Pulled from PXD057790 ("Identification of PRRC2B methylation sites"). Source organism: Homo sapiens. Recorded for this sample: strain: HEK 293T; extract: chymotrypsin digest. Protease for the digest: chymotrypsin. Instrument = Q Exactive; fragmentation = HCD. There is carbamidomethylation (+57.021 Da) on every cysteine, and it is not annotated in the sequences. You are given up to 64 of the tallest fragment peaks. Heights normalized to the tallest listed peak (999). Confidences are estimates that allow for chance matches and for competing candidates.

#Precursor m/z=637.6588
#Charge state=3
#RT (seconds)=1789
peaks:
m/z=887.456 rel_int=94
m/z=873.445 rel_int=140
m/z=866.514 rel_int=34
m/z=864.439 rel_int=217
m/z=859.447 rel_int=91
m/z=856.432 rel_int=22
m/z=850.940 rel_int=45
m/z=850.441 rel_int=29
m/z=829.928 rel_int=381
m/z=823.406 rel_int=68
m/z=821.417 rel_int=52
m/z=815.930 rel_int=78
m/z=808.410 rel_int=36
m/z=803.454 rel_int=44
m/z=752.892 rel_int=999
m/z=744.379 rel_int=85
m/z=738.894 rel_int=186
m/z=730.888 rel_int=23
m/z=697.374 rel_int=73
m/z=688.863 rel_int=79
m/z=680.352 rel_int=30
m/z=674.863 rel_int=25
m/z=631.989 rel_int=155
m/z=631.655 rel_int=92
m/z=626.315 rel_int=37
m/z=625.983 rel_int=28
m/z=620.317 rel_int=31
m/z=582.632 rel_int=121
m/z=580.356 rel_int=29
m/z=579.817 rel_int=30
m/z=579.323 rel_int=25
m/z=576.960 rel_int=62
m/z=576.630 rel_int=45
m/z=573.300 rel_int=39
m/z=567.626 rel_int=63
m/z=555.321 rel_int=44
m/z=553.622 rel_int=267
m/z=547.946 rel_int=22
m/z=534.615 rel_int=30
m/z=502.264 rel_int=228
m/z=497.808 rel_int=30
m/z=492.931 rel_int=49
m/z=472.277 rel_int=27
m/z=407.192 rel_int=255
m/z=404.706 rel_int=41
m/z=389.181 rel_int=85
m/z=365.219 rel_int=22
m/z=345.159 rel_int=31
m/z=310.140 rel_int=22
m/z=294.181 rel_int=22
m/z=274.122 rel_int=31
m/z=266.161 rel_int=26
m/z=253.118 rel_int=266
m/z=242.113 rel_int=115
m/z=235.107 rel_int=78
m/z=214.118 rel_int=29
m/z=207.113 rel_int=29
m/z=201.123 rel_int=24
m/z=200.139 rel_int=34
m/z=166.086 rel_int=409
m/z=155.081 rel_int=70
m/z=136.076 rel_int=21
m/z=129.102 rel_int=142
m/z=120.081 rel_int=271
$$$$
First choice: HKEREQPPRFAQPGSF
Estimated confidence: secure, 99%
Calculated monoisotopic mass: 1909.9547 Da
Explained intensity: 66%
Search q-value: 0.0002
Protein: Non-POU domain-containing octamer-binding protein (NONO, Q15233)
Protein's organism: Homo sapiens
Fragment matches:
* 166.09 = y1
* 253.12 = y2
* 310.14 = y3
* 407.19 = y4
* 823.41 = y14²⁺
* 887.46 = y15²⁺
* 266.16 = b2
* 680.35 = b5
* 808.41 = b6
* 404.71 = b6²⁺
* 688.86 = b11²⁺
* 752.89 = b12²⁺
* 829.93 = b14²⁺
* 873.45 = b15²⁺
* 235.11 = y2-H2O
* 389.18 = y4-H2O
* 744.38 = b12-NH3²⁺
* 821.42 = b14-NH3²⁺
* 864.44 = b15-H2O²⁺
* 631.66 = prec-H2O³⁺
* 631.99 = prec-NH3³⁺
* 155.08 = PG internal
* 242.11 = PGS internal
* 697.37 = PPRFAQ internal
* 120.08 = imm F